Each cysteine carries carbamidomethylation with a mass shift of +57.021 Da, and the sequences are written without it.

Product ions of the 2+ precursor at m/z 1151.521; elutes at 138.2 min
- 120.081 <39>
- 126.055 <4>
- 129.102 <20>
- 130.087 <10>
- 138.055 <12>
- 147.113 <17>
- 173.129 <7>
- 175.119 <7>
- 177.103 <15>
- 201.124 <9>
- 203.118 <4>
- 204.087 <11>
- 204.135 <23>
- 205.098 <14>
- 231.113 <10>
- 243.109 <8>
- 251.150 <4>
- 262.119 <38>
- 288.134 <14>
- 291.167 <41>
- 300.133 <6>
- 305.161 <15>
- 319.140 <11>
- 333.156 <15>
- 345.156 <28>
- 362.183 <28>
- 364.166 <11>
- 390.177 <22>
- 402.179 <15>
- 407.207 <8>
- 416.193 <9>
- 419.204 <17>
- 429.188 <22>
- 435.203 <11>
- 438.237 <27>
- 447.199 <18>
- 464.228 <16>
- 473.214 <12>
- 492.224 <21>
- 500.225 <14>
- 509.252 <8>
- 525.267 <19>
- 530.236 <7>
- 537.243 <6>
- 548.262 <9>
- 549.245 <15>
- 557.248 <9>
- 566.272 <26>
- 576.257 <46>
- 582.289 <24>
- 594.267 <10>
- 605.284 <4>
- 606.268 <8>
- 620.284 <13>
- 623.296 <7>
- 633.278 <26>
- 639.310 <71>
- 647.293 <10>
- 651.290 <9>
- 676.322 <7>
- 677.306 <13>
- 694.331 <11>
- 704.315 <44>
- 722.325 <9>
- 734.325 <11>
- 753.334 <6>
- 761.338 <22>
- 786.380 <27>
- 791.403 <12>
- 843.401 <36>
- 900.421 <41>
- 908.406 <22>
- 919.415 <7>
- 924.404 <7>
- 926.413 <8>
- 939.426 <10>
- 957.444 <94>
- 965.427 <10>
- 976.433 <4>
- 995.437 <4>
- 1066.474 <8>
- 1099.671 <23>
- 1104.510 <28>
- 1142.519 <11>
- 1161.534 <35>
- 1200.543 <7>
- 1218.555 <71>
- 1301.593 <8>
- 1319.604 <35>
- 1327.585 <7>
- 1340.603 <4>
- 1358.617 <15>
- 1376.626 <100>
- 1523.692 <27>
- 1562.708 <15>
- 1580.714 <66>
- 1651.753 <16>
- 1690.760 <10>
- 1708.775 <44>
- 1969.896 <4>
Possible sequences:
#1 GFGAGGFGAGFGTGGFGGGFGGSFSGK (confidence 99%)
Molecular formula: C106H140N28O31; Monoisotopic mass: 2301.0239 Da; Intensity explained: 78%
Assignments: 120.081 immonium F; 129.102 y1-H2O; 130.087 y1-NH3; 147.113 y1; 177.103 a2; 204.135 y2; 205.098 b2; 243.109 GAGG internal; 262.119 b3; 291.167 y3; 305.161 a4; 319.140 GGFG internal; 333.156 b4; 362.183 a5; 390.177 b5; 419.204 a6; 429.188 b6-H2O; 438.237 y4; 447.199 b6; 525.267 y5; 566.272 a7; 576.257 b7-H2O; 582.289 y6; 594.267 b7; 623.296 a8; 633.278 b8-H2O; 639.310 y7; 651.290 b8; 694.331 a9; 704.315 b9-H2O; 722.325 b9; 761.338 b10-H2O; 786.380 y8; 843.401 y9; 900.421 y10; 908.406 b11-H2O; 919.415 y21-H2O(2+); 926.413 b11; 939.426 y11-H2O; 957.444 y11; 965.427 b12-H2O; 976.433 y23-H2O(2+); 1066.474 b13-H2O; 1104.510 y12; 1142.519 prec-H2O(2+); 1161.534 y13; 1200.543 y14-H2O; 1218.555 y14; 1301.593 y15-H2O; 1319.604 y15; 1327.585 b16-H2O; 1358.617 y16-H2O; 1376.626 y16; 1523.692 y17; 1562.708 y18-H2O; 1580.714 y18; 1651.753 y19; 1690.760 y20-H2O; 1708.775 y20; 1969.896 y23

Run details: This sample is of Homo sapiens origin. Experimental condition: material: stimulated saliva; extract: LysC and trypsin digest; method: nano-LC C18 reversed phase, Q Exactive HF, top12 DDA HCD. Peptide fragmentation: HCD.